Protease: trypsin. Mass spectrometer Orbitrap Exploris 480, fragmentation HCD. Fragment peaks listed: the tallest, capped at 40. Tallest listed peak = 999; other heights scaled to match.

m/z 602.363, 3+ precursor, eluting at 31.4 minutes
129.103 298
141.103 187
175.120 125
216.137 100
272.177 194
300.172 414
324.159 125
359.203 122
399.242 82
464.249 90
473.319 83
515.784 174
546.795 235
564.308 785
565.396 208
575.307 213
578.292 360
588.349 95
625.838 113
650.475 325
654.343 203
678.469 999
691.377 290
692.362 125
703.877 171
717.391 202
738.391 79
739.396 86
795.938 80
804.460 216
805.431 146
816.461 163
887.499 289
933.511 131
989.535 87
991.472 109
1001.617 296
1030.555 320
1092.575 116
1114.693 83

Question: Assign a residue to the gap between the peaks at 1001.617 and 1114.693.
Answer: gap=113.076; residue=leucine or isoleucine (L/I); residue mass=113.084

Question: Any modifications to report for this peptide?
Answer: Negative.

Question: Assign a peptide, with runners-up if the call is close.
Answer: VVRPIIPPELLNSTTR
P(correct): 99%
Close rivals: n/a

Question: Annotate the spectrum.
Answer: y_1 175.12, PPE internal 324.16, y_3-H2O 359.20, y_4 464.25, y_9++ 515.78, y_10++ 564.31, y_5 578.29, a_6 650.48, b_6 678.47, y_6 691.38, y_7 804.46, y_8 933.51, b_9 1001.62, y_9 1030.56, b_10 1114.69
Probable second peptide in the scan: SKITDM(ox)LLAVEDIGKR (3+), giving b_2 216.14, y_4 473.32, y_5 588.35, y_6 717.39, y_7 816.46, y_8 887.50, b_9 989.54